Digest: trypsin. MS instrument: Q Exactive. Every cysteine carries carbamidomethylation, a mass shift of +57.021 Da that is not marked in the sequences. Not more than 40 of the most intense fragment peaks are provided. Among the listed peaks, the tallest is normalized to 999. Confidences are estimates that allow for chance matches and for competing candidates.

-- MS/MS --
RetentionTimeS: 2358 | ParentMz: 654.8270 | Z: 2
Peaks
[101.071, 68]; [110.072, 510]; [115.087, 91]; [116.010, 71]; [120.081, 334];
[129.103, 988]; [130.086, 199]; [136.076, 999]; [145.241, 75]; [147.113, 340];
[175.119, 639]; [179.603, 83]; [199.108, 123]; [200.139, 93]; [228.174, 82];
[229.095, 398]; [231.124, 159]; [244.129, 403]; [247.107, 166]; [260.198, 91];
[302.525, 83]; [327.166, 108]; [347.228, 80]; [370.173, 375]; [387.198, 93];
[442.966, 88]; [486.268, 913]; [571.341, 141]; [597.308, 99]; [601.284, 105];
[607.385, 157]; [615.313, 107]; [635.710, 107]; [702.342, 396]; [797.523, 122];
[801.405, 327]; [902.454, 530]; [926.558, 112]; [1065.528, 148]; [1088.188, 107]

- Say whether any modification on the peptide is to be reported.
  No.

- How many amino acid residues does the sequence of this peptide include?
  It has 12 residues.

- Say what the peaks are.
  * 136.076 = imm(Y)
* 175.119 = y1
* 244.129 = b3
* 370.173 = y3-NH3
* 387.198 = y3
* 486.268 = y4
* 601.284 = y5
* 702.342 = y6
* 801.405 = y7
* 902.454 = y8
* 1065.528 = y9

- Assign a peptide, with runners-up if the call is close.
  SGVYTVTDVPDR
How sure: 99%
Other contenders: none

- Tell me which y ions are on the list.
  y1, y3, y4, y5, y6, y7, y8 and y9.

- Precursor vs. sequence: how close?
  Since the calculated m/z is 654.8251, the error works out to +2.8 ppm.